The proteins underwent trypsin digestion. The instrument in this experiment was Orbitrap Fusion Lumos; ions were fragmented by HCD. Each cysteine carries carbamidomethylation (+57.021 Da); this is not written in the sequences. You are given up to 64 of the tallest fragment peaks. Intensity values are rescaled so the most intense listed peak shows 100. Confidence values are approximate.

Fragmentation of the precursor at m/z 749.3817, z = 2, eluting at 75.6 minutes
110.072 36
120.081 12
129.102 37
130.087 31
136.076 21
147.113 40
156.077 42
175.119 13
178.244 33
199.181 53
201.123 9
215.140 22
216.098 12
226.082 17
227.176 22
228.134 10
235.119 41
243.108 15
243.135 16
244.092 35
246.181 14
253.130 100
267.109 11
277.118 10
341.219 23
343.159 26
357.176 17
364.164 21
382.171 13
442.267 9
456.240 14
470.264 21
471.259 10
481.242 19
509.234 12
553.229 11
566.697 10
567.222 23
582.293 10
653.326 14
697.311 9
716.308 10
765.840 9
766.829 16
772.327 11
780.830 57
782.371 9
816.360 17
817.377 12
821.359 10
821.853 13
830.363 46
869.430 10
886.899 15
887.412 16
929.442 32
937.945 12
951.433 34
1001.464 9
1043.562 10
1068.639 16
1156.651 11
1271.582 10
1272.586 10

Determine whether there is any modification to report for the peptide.
No, nothing to report.

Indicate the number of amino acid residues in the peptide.
The peptide has 13 residues.

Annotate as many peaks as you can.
[(156.077, "y_1"), (253.130, "y_2"), (382.171, "y_3"), (481.242, "y_4"), (582.293, "y_5"), (653.326, "y_6"), (782.371, "y_7"), (929.442, "y_8"), (1271.582, "y_11"), (227.176, "b_2"), (341.219, "b_3"), (470.264, "b_4"), (235.119, "y_2-H2O"), (364.164, "y_3-H2O"), (199.181, "a_2"), (442.267, "a_4"), (343.159, "int(NEV)"), (357.176, "int(INE)"), (110.072, "imm H"), (120.081, "imm F"), (1272.586, "y_11 13C")]

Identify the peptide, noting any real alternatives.
IINEVFEATVEPH
Certainty: 99%

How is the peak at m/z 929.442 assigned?
m/z 929.442 = y_8; the last 8 residues (FEATVEPH), charge 1+.